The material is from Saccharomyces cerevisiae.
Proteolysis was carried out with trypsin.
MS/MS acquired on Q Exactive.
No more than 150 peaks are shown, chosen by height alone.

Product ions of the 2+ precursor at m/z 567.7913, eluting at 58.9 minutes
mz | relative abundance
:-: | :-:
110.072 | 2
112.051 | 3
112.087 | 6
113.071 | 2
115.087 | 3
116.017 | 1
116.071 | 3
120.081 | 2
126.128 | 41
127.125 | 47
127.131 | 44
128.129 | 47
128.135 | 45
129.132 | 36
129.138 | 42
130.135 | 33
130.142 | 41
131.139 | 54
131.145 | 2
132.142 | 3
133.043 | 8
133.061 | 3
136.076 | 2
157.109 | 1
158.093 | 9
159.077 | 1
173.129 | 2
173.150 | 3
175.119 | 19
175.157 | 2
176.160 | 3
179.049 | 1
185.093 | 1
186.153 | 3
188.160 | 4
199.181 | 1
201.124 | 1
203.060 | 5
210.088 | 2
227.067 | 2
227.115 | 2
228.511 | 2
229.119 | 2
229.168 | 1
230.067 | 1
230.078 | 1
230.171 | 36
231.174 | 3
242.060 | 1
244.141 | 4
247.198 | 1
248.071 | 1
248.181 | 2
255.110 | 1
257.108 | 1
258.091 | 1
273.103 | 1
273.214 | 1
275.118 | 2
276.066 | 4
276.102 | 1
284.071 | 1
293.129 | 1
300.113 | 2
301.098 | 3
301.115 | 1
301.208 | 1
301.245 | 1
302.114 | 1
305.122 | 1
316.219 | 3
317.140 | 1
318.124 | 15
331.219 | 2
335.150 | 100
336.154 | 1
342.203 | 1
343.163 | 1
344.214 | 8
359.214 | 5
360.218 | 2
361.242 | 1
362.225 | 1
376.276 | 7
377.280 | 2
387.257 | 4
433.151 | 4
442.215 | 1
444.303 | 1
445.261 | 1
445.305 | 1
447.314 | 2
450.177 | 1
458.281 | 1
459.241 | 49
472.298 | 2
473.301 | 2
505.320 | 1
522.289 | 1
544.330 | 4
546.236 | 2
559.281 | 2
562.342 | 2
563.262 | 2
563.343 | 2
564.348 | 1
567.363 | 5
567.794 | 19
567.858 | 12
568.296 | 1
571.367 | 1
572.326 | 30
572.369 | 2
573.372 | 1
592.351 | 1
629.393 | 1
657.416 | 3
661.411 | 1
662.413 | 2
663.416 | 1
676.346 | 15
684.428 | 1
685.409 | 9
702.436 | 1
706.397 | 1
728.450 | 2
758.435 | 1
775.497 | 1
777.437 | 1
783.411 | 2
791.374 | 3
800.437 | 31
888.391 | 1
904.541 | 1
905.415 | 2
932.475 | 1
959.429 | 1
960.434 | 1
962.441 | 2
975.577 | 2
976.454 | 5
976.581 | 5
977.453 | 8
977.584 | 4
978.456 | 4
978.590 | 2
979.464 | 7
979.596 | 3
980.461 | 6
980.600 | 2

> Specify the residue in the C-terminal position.
Arginine, symbol R.

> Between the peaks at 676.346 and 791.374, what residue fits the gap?
The match is aspartate (D): gap 115.028, residue mass 115.027.

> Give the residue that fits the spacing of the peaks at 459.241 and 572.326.
Difference 113.085, in line with leucine or isoleucine (L/I) (residue mass 113.084).

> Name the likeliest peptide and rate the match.
(tmt)-NDLIDC(cam)R (very strong)

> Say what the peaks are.
175.119  y1
335.150  y2
450.177  y3
563.262  y4
676.346  y5
791.374  y6
344.214  b1
459.241  b2
572.326  b3
685.409  b4
800.437  b5
157.109  y1-18
158.093  y1-17
317.140  y2-18
318.124  y2-17
433.151  y3-17
546.236  y4-17
442.215  b2-17
783.411  b5-17
316.219  a1
544.330  a3
657.416  a4
559.281  prec-17(2+)
567.794  prec(2+)
201.124  int DL-28
229.119  int DL
248.071  int DC(cam)-28
276.066  int DC(cam)
342.203  int DLI
112.087  imm R-17
133.043  imm C(cam)
230.171  tag ion
126.128  reporter
127.125  reporter
127.131  reporter
128.129  reporter
128.135  reporter
129.132  reporter
129.138  reporter
130.135  reporter
130.142  reporter
131.139  reporter
131.145  reporter
132.142  reporter M+1
231.174  tag ion M+1
336.154  y2 M+1
568.296  prec(2+) M+1